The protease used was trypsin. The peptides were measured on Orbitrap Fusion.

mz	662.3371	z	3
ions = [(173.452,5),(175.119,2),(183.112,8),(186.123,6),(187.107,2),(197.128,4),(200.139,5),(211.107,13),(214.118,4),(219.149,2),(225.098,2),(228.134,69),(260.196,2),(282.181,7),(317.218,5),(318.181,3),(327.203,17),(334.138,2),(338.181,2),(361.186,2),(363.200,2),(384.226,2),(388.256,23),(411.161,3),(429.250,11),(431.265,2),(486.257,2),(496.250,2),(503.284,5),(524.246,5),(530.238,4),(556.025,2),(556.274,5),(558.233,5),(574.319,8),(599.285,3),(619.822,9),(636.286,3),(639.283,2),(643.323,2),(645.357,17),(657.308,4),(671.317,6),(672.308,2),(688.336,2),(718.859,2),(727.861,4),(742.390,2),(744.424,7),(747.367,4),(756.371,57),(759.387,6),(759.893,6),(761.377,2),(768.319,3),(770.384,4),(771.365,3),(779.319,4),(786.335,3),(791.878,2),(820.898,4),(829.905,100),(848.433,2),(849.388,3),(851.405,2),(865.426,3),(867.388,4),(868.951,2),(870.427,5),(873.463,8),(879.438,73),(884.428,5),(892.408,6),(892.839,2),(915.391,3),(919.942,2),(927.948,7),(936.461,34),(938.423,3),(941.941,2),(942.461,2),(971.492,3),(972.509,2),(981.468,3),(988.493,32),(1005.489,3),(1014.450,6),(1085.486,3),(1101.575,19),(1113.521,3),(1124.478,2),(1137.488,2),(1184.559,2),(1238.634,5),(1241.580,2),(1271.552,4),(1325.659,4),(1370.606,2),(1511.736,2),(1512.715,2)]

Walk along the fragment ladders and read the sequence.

The precursor's neutral mass is 1983.989 Da, given m/z 662.3371 and charge 3+.

y series, read from the C-terminus, starting from water plus a proton (19.018):
y2 260.196: +241.178 = a mass that would fit K + L/I
y3 317.218: +57.022 = G
y4 388.256: +71.038 = A
y5 503.284: +115.028 = D
y6 574.319: +71.035 = A
y7 645.357: +71.038 = A
y8 744.424: +99.067 = V
y9 873.463: +129.039 = E
y10 988.493: +115.030 = D
y11 1101.575: +113.082 = L/I
y12 1238.634: +137.059 = H
y13 1325.659: +87.025 = S
y? 1511.736: +186.077 = a mass that would fit W, or A + D, or E + G
Delta mass, final y ion to intact peptide (MH+): 473.26 = an open gap

Reading the b ions from the N-terminus, with a proton (1.007) as the start:
b2 228.134: +227.127 = a mass that would fit A + R, or L/I + N, or Q + V
b3 327.203: +99.069 = V
b? 747.367: +420.164 = an open gap
b? 884.428: +137.061 = H
b? 1241.580: +357.152 = an open gap

Across the two ladders, b 327.203 to the complement of y 1511.736: 147.07 = F

Sequence with mass gaps: (227.127 Da)VF(186.077 Da)SHLDEVAADAG(241.178 Da). I and L are not distinguished.

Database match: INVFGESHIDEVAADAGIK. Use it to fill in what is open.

The gap of 227.127 is IN, calculated 227.127.
The gap of 186.077 is GE, calculated 186.064.
The gap of 241.178 is IK, calculated 241.179.
The peptide's calculated mass is 1983.990 Da.

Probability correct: 0.99
Ion assignments:
ion	m/z
y2+	260.196
y3+	317.218
y4+	388.256
y5+	503.284
y6+	574.319
y7+	645.357
y8+	744.424
y9+	873.463
y10+	988.493
y11+	1101.575
y12+	1238.634
y12++	619.822
y13+	1325.659
y14++	727.861
y15+	1511.736
y15++	756.371
y16++	829.905
y17++	879.438
y18++	936.461
b2+	228.134
b3+	327.203
b7+	747.367
b8+	884.428
b11+	1241.580
b18++	919.942
y5-NH3+	486.257
y14-H2O++	718.859
y16-H2O++	820.898
y17-H2O++	870.427
y18-NH3++	927.948
b2-NH3+	211.107
a2+	200.139
NV-CO internal	186.123
NV internal	214.118
SH internal	225.098
FGE internal	334.138
SHI internal	338.181
NVF internal	361.186
GESH internal	411.161